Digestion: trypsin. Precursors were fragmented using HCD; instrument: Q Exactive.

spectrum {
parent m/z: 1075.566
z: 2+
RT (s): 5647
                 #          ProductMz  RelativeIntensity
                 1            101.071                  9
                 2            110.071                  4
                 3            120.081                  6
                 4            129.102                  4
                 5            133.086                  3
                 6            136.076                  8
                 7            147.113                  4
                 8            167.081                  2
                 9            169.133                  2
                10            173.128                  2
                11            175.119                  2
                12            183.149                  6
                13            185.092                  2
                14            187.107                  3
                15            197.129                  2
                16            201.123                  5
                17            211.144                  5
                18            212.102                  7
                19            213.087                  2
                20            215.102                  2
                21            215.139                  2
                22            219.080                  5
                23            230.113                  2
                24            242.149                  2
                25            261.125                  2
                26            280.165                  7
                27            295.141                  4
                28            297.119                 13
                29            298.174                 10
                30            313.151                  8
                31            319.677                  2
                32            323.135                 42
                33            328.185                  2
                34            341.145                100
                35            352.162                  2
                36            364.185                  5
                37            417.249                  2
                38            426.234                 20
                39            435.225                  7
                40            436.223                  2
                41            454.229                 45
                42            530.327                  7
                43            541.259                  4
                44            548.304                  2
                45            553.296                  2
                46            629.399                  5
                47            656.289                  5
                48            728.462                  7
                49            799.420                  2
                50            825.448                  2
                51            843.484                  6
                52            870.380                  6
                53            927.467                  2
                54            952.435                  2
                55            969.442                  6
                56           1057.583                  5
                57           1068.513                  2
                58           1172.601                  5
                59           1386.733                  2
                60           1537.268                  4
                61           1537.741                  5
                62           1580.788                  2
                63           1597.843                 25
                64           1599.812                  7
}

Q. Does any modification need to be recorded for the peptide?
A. Yes, the peptide has cyclisation to pyroglutamate on the N-terminus.

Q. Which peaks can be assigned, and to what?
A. imm(Q) (101.071), y1-H2O (129.102), y1 (147.113), VP-CO internal (169.133), a2 (185.092), DV-CO internal (187.107), VP internal (197.129), PN internal (212.102), b2 (213.087), DV internal (215.102), TL internal (215.139), TQ internal (230.113), QL internal (242.149), a3 (313.151), b3-H2O (323.135), b3 (341.145), y4 (417.249), a4 (426.234), b4-H2O (436.223), b4 (454.229), y5 (530.327), PNTLD internal (541.259), b5 (553.296), y6 (629.399), PNTLDD internal (656.289), y7 (728.462), y15²⁺ (799.420), y8 (843.484), y10 (1057.583), y11 (1172.601), y13 (1386.733), y15-NH3 (1580.788), y15 (1597.843)

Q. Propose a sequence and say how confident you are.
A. (pyro)-QTQLVPNTLDDVDVVLGNVK
Certainty: almost certain, 99%